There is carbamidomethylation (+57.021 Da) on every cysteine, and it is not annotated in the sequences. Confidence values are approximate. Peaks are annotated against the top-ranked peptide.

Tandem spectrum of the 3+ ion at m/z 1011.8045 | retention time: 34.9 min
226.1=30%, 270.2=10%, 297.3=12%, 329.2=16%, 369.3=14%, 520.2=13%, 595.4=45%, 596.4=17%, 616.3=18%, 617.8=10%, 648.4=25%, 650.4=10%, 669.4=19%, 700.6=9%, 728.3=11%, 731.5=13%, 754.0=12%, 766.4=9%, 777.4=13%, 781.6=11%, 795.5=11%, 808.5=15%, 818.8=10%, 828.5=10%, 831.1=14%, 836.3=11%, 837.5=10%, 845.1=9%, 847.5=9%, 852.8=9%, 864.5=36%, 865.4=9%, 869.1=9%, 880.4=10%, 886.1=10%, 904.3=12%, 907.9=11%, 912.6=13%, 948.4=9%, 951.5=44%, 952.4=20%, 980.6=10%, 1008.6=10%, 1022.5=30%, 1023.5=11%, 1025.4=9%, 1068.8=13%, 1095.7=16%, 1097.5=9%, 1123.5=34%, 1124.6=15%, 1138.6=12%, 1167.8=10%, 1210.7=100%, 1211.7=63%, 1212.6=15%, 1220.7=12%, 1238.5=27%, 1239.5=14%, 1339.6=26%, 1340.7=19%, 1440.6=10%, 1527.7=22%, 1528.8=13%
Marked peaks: 520.2 is y5 | 648.4 is y6 | 777.4 is y7 | 864.5 is y8 | 951.5 is y9 | 1022.5 is y10 | 1123.5 is y11 | 1238.5 is y12 | 1339.6 is y13 | 1440.6 is y14 | 1527.7 is y15 | 912.6 is y18++ | 270.2 is b2 | 369.3 is b3 | 595.4 is b5 | 1008.6 is b10 | 1095.7 is b11 | 1210.7 is b12 | 754.0 is b15++ | 731.5 is b7-H2O | 808.5 is a8 | 980.6 is a10 | 596.4 is b5 M+1 | 865.4 is y8 M+1 | 952.4 is y9 M+1 | 1023.5 is y10 M+1 | 1124.6 is y11 M+1 | 1211.7 is b12 M+1 | 1239.5 is y12 M+1 | 1340.7 is y13 M+1 | 1528.8 is y15 M+1
Top hit: LRVPEPGSTASDPQASTTDTASSEQSGNSR, probability 99%
Precursor mass error: -0.1 ppm | Protein: Arginine vasopressin-induced protein 1 (Avpi1, Q9D7H4) | Protein's organism: Mus musculus | Neutral mass: 3032.392 Da

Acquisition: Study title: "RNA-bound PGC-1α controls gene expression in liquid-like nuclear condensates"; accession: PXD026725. Source organism: Mus musculus. The study asks how the C-terminal domain of the transcriptional coactivator PGC-1α binds RNA and assembles protein complexes in muscle cells. Recombinant His-tagged PGC-1α CTD was used to pull down interacting proteins from C2C12 myotube nuclear extracts, with or without RNase treatment, against no-bait controls; TMT proteomics was also performed. Digested with trypsin. Fragment masses are of low resolution, good to about 0.5 m/z.